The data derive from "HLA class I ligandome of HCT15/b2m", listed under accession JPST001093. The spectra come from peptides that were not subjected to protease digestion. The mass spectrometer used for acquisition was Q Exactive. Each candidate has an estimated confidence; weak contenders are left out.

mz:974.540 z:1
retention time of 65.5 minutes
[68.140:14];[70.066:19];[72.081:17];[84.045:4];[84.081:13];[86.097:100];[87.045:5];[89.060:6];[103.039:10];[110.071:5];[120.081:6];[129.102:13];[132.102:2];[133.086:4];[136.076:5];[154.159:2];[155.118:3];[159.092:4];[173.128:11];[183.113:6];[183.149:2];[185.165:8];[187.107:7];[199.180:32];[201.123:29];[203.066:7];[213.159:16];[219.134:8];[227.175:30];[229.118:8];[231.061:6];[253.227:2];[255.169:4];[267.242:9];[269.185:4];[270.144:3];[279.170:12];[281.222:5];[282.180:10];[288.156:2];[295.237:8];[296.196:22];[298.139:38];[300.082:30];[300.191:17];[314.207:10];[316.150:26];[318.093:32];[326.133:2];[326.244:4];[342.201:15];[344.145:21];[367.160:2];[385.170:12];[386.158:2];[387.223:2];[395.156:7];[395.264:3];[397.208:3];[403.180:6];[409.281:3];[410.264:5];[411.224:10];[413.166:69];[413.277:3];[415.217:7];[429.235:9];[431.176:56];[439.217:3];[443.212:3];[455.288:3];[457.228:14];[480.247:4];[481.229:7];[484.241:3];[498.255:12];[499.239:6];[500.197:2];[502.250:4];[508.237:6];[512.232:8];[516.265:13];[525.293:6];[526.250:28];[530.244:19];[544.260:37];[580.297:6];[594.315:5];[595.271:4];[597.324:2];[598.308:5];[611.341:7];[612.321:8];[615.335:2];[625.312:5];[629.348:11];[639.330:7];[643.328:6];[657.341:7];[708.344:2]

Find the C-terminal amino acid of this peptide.
L/I, that is, leucine or isoleucine.

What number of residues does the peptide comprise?
The peptide has 9 residues.

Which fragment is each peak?
* 86.097 = immonium L/I
* 431.176 = int LDDS
* 298.139 = int DSL-H2O
* 544.260 = b5
* 199.180 = a2
* 318.093 = int DDS
* 227.175 = b2
* 300.082 = int DDS-H2O
* 201.123 = y2-H2O
* 526.250 = b5-H2O
* 316.150 = int DSL
* 344.145 = int LDD
* 300.191 = y3-H2O
* 72.081 = immonium V
* 342.201 = b3
* 457.228 = b4
* 516.265 = a5
* 629.348 = a6
* 314.207 = a3
* 429.235 = a4
* 219.134 = y2
* 415.217 = int DSLV
* 657.341 = b6
* 639.330 = b6-H2O
* 413.277 = y4-H2O
* 439.217 = b4-H2O
* 615.335 = y6-H2O
* 132.102 = y1
* 387.223 = int SLVS

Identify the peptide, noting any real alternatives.
LLDDSLVSI (98%)

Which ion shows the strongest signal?
mz=86.097; ion=immonium L/I; description=the immonium ion of leucine or isoleucine

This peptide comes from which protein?
Peroxiredoxin-5, mitochondrial (PRDX5, P30044), residues 164 to 172.

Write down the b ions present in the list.
b2, b3, b4, b5 and b6.